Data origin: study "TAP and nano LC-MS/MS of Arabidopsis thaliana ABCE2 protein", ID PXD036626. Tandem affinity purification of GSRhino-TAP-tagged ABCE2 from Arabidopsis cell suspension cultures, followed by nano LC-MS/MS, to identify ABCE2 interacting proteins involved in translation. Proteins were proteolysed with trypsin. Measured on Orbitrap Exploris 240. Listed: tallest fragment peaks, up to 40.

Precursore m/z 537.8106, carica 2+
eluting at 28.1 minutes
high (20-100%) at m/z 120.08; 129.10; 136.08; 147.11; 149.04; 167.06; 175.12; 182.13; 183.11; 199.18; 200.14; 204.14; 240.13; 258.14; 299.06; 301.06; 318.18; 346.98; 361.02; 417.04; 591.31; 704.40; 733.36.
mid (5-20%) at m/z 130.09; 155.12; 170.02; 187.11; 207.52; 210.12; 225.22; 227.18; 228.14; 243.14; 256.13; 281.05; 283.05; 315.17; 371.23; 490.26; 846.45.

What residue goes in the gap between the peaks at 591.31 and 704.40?
The peaks are 113.09 apart, matching leucine or isoleucine (L/I) with residue mass 113.08.

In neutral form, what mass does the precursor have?
In daltons, 1073.607, from (m/z − 1.00728) × 2.

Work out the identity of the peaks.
{"y1 +K": 147.11, "y2 +G": 204.14, "y3 +N": 318.18, "y5 +TA": 490.26, "y6 +T": 591.31, "y7 +I": 704.40, "b3 +GSI": 258.14, "b4 +L": 371.23, "y1-H2O": 129.10, "y1-NH3": 130.09, "y2-NH3": 187.11, "b3-H2O": 240.13}

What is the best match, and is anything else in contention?
1. GSILITTANGK (prob. 0.99)

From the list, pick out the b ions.
b3 and b4.